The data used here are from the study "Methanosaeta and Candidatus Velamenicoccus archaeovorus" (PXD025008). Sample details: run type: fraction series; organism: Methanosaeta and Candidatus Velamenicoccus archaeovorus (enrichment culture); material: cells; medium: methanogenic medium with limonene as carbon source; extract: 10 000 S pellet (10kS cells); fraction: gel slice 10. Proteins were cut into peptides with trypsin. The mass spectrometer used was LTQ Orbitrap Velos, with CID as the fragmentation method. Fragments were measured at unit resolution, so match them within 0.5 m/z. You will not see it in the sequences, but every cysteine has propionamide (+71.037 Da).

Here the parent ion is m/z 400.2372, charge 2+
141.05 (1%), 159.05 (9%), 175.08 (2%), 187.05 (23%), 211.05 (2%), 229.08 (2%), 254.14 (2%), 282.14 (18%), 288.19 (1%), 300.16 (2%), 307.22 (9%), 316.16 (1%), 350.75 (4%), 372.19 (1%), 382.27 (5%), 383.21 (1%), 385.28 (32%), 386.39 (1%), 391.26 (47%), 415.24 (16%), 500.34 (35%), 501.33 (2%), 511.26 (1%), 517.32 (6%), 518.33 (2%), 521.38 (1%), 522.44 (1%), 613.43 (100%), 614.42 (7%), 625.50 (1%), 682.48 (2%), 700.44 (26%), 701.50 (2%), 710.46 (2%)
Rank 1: VSLDPLR (prob. 99%)
Chemical formula: C35H62N10O11; Precursor mass error: -0.1 ppm; Neutral mass: 798.460 Da; Residues whose order the peaks leave open: L6-R7
Peak assignments:
141.05 (1%) unassigned, 159.05 (9%) a2, 175.08 (2%) unassigned, 187.05 (23%) b2, 211.05 (2%) unassigned, 229.08 (2%) unassigned, 254.14 (2%) unassigned, 282.14 (18%) b3-H2O, 288.19 (1%) y2, 300.16 (2%) unassigned, 307.22 (9%) y5(2+), 316.16 (1%) unassigned, 350.75 (4%) y6(2+), 372.19 (1%) unassigned, 382.27 (5%) unassigned, 383.21 (1%) unassigned, 385.28 (32%) y3, 386.39 (1%) y3 13C, 391.26 (47%) precursor-H2O(2+), 415.24 (16%) b4, 500.34 (35%) y4, 501.33 (2%) y4 13C, 511.26 (1%) unassigned, 517.32 (6%) unassigned, 518.33 (2%) unassigned, 521.38 (1%) unassigned, 522.44 (1%) unassigned, 613.43 (100%) y5, 614.42 (7%) y5 13C, 625.50 (1%) unassigned, 682.48 (2%) y6-H2O, 700.44 (26%) y6, 701.50 (2%) y6 13C, 710.46 (2%) unassigned